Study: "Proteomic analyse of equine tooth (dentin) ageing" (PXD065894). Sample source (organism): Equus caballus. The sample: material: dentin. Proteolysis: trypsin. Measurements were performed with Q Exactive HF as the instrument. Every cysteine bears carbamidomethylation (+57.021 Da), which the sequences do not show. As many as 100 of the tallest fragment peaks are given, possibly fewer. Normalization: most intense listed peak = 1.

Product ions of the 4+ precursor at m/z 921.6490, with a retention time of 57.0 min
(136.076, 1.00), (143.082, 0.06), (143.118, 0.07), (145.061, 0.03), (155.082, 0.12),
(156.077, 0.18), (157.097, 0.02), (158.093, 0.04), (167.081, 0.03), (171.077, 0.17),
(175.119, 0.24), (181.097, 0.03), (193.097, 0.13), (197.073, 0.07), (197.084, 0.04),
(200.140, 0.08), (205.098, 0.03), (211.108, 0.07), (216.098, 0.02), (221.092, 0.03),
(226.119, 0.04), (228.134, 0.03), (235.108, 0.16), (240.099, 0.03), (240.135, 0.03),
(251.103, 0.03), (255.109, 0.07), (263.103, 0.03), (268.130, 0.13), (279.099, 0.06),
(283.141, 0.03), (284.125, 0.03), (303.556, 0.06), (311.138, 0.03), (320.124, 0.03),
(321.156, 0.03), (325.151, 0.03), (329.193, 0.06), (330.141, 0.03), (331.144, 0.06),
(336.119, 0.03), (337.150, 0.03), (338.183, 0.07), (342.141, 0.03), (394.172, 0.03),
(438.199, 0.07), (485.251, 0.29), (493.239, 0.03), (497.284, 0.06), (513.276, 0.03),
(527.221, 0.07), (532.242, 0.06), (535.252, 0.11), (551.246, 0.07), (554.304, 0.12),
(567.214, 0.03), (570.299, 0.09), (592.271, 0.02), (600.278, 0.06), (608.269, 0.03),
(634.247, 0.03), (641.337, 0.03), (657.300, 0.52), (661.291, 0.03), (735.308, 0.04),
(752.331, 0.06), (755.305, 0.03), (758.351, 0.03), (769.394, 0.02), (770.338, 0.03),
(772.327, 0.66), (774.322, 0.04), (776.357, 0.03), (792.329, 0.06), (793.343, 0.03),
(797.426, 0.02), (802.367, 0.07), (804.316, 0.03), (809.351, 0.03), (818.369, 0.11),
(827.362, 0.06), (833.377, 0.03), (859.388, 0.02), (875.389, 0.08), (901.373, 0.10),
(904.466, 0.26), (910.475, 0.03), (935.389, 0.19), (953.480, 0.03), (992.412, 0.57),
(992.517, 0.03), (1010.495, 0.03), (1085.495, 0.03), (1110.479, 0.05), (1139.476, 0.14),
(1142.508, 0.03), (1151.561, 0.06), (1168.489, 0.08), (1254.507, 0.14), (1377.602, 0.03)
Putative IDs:
#1 GSQGSQGPAGP[+15.9949]P[+15.9949]GP[+15.9949]PGP[+15.9949]P[+15.9949]GPPGPSGGGYDFGYDGDFYR | 5%
#2 GSQGSQGPAGP[+15.9949]P[+15.9949]GPP[+15.9949]GP[+15.9949]PGP[+15.9949]PGPSGGGYDFGYDGDFYR | 5%
#3 GSQGSQGPAGP[+15.9949]P[+15.9949]GP[+15.9949]PGPP[+15.9949]GP[+15.9949]PGPSGGGYDFGYDGDFYR | 5%
#4 GSQGSQGPAGP[+15.9949]P[+15.9949]GP[+15.9949]PGPPGP[+15.9949]P[+15.9949]GPSGGGYDFGYDGDFYR | 5%
Observed mass: 3682.567 Da
Peaks accounted for, taking the likeliest candidate: y1+ +R = 175.119 | y2+ +Y = 338.183 | y3+ +F = 485.251 | y4+ +D = 600.278 | y5+ +G = 657.300 | y6+ +D = 772.327 | y7+ +Y = 935.389 | y8+ +G = 992.412 | y9+ +F = 1139.476 | y10+ +D = 1254.507 | b2+ +GS = 145.061 | b4+ +QG = 330.141 | b9+ = 770.338 | b10+ +G = 827.362 | b13+ +P[+15.9949]P[+15.9949]G = 1110.479 | b16+ +P[+15.9949]PG = 1377.602 | y1-NH3+ = 158.093 | y2-NH3+ = 321.156 | y6-NH3+ = 755.305 | b3-H2O+ = 255.109 | b6-H2O+ = 527.221 | b9-H2O+ = 752.331 | b10-H2O+ = 809.351 | GP[+15.9949]-CO internal = 143.082 | GP internal = 155.082 | GP[+15.9949] internal = 171.077 | GY-CO internal = 193.097 | FG internal = 205.098 | P[+15.9949]P internal = 211.108 | SQ internal = 216.098 | GY internal = 221.092 | GPA internal = 226.119 | DF-CO internal = 235.108 | YD-CO internal = 251.103 | DF internal = 263.103 | GP[+15.9949]P internal = 268.130 | YD internal = 279.099 | QGP internal = 283.141 | GP[+15.9949]P[+15.9949] internal = 284.125 | FY internal = 311.138 | DFG internal = 320.124 | GP[+15.9949]PG internal = 325.151 | GYD internal = 336.119 | P[+15.9949]GP[+15.9949]PG internal = 438.199 | PPGPSG internal = 493.239 | PGP[+15.9949]P[+15.9949]GP internal = 535.252 | P[+15.9949]P[+15.9949]GP[+15.9949]PG internal = 551.246 | imm Y = 136.076